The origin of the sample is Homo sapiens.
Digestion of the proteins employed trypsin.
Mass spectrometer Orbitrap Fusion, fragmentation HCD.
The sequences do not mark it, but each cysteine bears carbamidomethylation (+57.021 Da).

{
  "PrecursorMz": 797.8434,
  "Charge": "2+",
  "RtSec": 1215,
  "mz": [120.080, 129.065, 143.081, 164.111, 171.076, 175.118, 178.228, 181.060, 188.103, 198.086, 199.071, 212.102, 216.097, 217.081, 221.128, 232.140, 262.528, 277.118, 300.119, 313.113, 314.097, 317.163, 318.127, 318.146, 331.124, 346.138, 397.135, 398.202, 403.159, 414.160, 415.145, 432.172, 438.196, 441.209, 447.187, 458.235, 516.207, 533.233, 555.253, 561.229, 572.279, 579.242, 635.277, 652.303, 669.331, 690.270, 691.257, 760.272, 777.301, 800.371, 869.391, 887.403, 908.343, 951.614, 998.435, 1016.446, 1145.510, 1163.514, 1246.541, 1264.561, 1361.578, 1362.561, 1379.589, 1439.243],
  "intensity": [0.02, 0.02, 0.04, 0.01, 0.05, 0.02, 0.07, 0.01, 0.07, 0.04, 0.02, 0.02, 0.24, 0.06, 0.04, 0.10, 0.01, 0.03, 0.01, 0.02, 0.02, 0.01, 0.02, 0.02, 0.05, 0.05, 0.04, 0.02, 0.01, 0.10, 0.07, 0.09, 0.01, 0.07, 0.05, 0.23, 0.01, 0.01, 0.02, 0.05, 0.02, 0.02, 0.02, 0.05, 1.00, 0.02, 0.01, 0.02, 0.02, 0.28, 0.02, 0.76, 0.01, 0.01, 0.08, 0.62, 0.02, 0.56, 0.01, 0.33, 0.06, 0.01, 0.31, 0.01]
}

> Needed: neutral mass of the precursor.
Taking the proton mass 1.00728 off the m/z and then multiplying by 2 gives 1593.672 Da.

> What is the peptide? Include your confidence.
1. NTDTFESMPNPEGR (0.99)

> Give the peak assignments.
120.080: imm. F, 175.118: y1, 188.103: a2, 198.086: b2-H2O, 199.071: b2-NH3, 212.102: internal-PN, 216.097: b2, 217.081: internal-TD, 232.140: y2, 277.118: internal-FE, 300.119: internal-TDT-H2O, 313.113: b3-H2O, 314.097: b3-NH3, 318.127: internal-TDT, 331.124: b3, 414.160: b4-H2O, 415.145: b4-NH3, 432.172: b4, 438.196: internal-PNPE, 441.209: y4-NH3, 458.235: y4, 555.253: y5-NH3, 561.229: b5-H2O, 572.279: y5, 579.242: b5, 652.303: y6-NH3, 669.331: y6, 690.270: b6-H2O, 691.257: b6-NH3, 777.301: b7-H2O, 800.371: y7, 869.391: y8-H2O, 887.403: y8, 908.343: b8-H2O, 998.435: y9-H2O, 1016.446: y9, 1145.510: y10-H2O, 1163.514: y10, 1246.541: y11-H2O, 1264.561: y11, 1361.578: y12-H2O, 1362.561: y12-NH3, 1379.589: y12

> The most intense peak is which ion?
The signal at m/z 669.331 corresponds to y6, namely the last 6 residues (PNPEGR), charge 1+.

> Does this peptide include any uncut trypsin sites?
No site was missed.

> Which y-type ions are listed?
y1, y2, y4, y5, y6, y7, y8, y9, y10, y11 and y12.